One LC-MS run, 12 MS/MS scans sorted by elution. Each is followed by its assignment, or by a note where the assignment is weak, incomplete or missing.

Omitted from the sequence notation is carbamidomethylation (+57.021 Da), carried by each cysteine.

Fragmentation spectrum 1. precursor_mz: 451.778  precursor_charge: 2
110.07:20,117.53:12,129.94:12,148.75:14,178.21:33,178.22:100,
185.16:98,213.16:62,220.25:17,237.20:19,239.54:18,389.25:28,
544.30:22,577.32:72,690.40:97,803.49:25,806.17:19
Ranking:
  VLLGMK(+114.04)K, probability 50%
  VLLGMKK(+114.04), probability 45%
What each peak is for the leading candidate: [(185.16, "a2"), (213.16, "b2"), (389.25, "y2"), (577.32, "y4"), (690.40, "y5"), (803.49, "y6")]

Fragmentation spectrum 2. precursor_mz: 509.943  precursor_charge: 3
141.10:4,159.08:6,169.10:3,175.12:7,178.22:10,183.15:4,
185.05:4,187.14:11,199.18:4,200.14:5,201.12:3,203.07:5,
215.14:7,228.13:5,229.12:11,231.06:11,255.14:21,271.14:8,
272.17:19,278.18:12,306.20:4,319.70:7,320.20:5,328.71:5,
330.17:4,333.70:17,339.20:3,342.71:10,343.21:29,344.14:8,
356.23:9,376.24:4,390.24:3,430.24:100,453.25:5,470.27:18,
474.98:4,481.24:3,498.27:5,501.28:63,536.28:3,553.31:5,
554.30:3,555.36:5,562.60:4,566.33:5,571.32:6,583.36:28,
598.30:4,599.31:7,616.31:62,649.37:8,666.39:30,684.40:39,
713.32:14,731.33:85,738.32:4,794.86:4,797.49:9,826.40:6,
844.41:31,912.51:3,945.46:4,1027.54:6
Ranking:
  LK(+114.04)NITLDDASAPR, probability 99%
Stretches of unproven order: L1-K2
What each peak is: [(141.10, "int. AP-CO"), (159.08, "int. AS"), (169.10, "int. AP"), (175.12, "y1"), (187.14, "int. IT-CO"), (200.14, "int. NI-CO"), (201.12, "int. LD-CO"), (203.07, "int. DD-CO"), (215.14, "int. IT"), (228.13, "int. NI"), (229.12, "int. LD"), (231.06, "int. DD"), (255.14, "y2-NH3"), (272.17, "y2"), (330.17, "int. TLD"), (333.70, "b5-H2O++"), (339.20, "b2-NH3"), (342.71, "b5++"), (343.21, "y3"), (344.14, "int. LDD"), (356.23, "b2"), (390.24, "b6-H2O++"), (430.24, "y4"), (453.25, "b3-NH3"), (470.27, "b3"), (501.28, "y5"), (555.36, "a4"), (566.33, "b4-NH3"), (571.32, "int. K(+114.04)NIT"), (583.36, "b4"), (598.30, "y6-H2O"), (616.31, "y6"), (666.39, "b5-H2O"), (684.40, "b5"), (713.32, "y7-H2O"), (731.33, "y7"), (797.49, "b6"), (826.40, "y8-H2O"), (844.41, "y8"), (912.51, "b7"), (945.46, "y9"), (1027.54, "b8")]

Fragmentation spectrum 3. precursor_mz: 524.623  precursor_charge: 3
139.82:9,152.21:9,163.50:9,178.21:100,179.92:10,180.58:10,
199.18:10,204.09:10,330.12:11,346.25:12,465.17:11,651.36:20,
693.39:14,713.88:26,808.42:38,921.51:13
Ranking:
  HK(+114.04)TVALDGTLFQK, probability 90%
Stretches of unproven order: H1-A5, G8-K13
What each peak is: [(651.36, "b5"), (693.39, "y6"), (808.42, "y7"), (921.51, "y8")]

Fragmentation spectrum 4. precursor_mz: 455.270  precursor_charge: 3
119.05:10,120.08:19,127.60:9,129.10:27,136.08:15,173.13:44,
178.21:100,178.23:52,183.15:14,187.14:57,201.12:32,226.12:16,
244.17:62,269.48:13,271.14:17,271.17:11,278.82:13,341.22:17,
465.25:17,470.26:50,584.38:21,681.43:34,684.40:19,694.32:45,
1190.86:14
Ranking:
  SLLK(+114.04)QPIPEPK, probability 90%
Stretches of unproven order: S1-L2, L3-Q5, P6-I7, P8-E9, P10-K11
What each peak is: [(129.10, "y1-H2O"), (173.13, "a2"), (201.12, "b2"), (244.17, "y2"), (470.26, "y4"), (684.40, "b5")]

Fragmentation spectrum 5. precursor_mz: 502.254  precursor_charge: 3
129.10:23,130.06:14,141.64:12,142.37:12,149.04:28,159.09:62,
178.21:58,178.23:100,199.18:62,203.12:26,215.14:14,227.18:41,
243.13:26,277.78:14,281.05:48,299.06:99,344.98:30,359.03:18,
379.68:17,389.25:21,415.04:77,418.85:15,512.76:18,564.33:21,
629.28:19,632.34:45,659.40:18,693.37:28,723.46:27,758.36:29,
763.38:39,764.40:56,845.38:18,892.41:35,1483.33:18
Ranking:
  ILEAWEMNEK(+114.04)K, probability 95%
  ILEAWEMNEKK(+114.04), probability 5%
Stretches of unproven order: E3-W5, N8-E9, K10-K11
What each peak is for the leading candidate: [(129.10, "y1-H2O"), (159.09, "Imm-W"), (199.18, "a2"), (227.18, "b2"), (389.25, "y2"), (632.34, "y4"), (763.38, "y5"), (892.41, "y6")]

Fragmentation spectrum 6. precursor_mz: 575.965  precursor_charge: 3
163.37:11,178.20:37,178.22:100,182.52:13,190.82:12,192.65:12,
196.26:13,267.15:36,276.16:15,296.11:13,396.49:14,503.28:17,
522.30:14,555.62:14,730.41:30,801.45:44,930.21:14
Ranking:
  FFETSAK(+114.04)ANINIEK, probability 90%
Stretches of unproven order: F1-A6, N9-I10, N11-I12, E13-K14
What each peak is: [(267.15, "a2"), (276.16, "y2"), (503.28, "y4"), (522.30, "y8++"), (730.41, "y6"), (801.45, "y7")]

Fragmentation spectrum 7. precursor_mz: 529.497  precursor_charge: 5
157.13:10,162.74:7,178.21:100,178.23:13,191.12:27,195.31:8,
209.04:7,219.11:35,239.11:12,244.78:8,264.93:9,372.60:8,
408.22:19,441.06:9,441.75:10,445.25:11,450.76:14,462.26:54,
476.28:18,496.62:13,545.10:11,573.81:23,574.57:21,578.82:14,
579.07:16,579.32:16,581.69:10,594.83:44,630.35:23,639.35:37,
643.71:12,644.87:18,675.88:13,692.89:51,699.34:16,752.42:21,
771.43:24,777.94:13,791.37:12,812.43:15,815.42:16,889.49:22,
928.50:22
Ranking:
  FALPTAHHTLGLPVGK(+114.04)HIYLSTR, probability 90%
Stretches of unproven order: F1-A2, P4-L10, P13-V14, G15-K16, L20-R23
What each peak is: [(191.12, "a2"), (219.11, "b2"), (239.11, "int. HT"), (445.25, "y7++"), (462.26, "y11+++"), (476.28, "y4"), (573.81, "b11++"), (594.83, "y9++"), (630.35, "b12++"), (639.35, "y5"), (692.89, "y11++"), (752.42, "y6"), (771.43, "y20+++"), (777.94, "y13++"), (889.49, "y7")]

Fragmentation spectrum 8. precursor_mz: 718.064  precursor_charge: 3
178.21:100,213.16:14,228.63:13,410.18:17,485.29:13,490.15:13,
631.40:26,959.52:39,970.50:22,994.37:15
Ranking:
  IVVEHIIM(+15.99)K(+114.04)PACPLFVR, probability 60%
What each peak is: [(213.16, "b2"), (631.40, "y5"), (959.52, "y8"), (970.50, "y15++")]

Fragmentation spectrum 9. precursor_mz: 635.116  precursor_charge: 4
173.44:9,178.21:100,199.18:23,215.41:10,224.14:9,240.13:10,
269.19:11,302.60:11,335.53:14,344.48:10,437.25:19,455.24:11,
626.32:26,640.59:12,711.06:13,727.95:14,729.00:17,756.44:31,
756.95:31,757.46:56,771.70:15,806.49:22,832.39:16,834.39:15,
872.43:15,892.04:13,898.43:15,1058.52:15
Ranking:
  GGVSAVAGGVTAVGSAVVNKVPLTGK(+114.04)K, probability 45%
  GGVSAVAGGVTAVGSAVVNKVPLTGKK(+114.04), probability 10%
What each peak is for the leading candidate: [(727.95, "y13++"), (756.44, "y14++"), (756.95, "y14++ iso1"), (757.46, "y6"), (892.04, "y17++")]

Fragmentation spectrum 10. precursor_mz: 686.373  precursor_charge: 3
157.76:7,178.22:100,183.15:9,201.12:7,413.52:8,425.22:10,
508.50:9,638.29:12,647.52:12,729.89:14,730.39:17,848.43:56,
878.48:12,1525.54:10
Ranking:
  TSLPLSPVK(+114.04)TAPLFSNDR, probability 60%
What each peak is: [(638.29, "y5"), (729.89, "y12++"), (730.39, "y12++ iso1"), (848.43, "y7"), (878.48, "y15++")]

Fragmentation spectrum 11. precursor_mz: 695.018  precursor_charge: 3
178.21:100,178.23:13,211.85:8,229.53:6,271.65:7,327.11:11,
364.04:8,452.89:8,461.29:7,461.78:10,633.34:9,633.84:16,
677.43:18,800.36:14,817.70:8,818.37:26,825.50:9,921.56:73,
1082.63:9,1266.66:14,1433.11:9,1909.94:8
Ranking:
  EK(+114.04)SEMVPSCPFIYIIR, probability 60%
What each peak is: [(461.29, "y7++"), (633.34, "y10++"), (677.43, "y5"), (800.36, "b6-H2O"), (818.37, "b6"), (921.56, "y7")]

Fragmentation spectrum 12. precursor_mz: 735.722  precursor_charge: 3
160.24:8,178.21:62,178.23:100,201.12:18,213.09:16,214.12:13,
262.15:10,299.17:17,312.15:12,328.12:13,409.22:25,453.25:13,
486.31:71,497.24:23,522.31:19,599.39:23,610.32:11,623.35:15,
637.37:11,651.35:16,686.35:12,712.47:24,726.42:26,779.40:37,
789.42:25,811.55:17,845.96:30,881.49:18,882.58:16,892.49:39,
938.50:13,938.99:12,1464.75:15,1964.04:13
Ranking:
  ETVNALISDQK(+114.04)LQEIFSR, probability 99%
Stretches of unproven order: E1-V3, S8-K11, S17-R18
What each peak is: [(213.09, "b2-H2O"), (262.15, "y2"), (299.17, "int. NAL"), (312.15, "b3-H2O"), (409.22, "y3"), (497.24, "b5-H2O"), (522.31, "y4"), (610.32, "b6-H2O"), (651.35, "y5"), (779.40, "y6"), (789.42, "y12++"), (845.96, "y13++"), (881.49, "y14++"), (892.49, "y7"), (938.50, "y15++"), (1464.75, "y11")]

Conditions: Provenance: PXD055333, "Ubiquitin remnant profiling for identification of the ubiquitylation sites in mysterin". Sample source (organism): Homo sapiens. Experimental condition: strain: HEK293T; material: cells; extract: K-ε-GG ubiquitin remnant peptide enrichment. Proteins were digested with trypsin. The instrument was Orbitrap Fusion Lumos, and the fragmentation method was HCD.